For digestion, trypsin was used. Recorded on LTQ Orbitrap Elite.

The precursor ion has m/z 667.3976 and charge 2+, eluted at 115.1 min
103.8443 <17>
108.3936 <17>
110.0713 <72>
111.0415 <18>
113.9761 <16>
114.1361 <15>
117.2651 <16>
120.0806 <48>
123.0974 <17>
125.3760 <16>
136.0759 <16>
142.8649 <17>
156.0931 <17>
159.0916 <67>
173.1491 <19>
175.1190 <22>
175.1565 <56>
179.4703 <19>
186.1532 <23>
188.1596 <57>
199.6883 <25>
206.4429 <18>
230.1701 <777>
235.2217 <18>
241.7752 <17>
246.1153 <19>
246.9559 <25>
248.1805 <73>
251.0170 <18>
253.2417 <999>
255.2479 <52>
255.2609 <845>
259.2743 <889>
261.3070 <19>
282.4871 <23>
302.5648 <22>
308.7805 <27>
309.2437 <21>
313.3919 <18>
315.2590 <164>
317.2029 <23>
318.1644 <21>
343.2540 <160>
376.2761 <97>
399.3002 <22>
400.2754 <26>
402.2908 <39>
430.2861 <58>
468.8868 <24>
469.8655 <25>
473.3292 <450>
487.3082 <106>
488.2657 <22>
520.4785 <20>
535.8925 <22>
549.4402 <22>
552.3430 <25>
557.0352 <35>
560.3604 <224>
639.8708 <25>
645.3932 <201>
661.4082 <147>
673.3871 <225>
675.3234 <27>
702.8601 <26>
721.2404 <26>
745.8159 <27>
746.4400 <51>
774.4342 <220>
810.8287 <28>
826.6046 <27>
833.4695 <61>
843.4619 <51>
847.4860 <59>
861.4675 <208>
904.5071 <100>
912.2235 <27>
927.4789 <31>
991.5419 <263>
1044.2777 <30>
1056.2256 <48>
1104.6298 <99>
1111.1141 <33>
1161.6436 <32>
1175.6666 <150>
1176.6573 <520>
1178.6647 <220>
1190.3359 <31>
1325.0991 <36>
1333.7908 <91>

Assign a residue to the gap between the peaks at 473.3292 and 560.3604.
gap=87.0312; residue=serine (S); residue mass=87.0320

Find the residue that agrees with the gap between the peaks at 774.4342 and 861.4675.
The interval measures 87.0333 and matches serine (S), residue mass 87.0320.

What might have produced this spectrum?
(tmt)-LSGWTSPK(tmt) - near certain, 99%

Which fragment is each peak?
230.17 → cleaved tag
473.33 → y2
991.54 → y7
673.39 → b4
560.36 → y3
774.43 → b5
861.47 → b6
645.39 → a4
315.26 → a1
343.25 → b1
661.41 → y4
487.31 → b3
904.51 → y6
376.28 → y1
1333.79 → precursor
159.09 → imm. W
833.47 → a6
847.49 → y5
430.29 → b2
746.44 → a5
843.46 → b6-H2O
402.29 → a2

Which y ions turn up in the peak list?
y1, y2, y3, y4, y5, y6 and y7.

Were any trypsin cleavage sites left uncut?
There are none.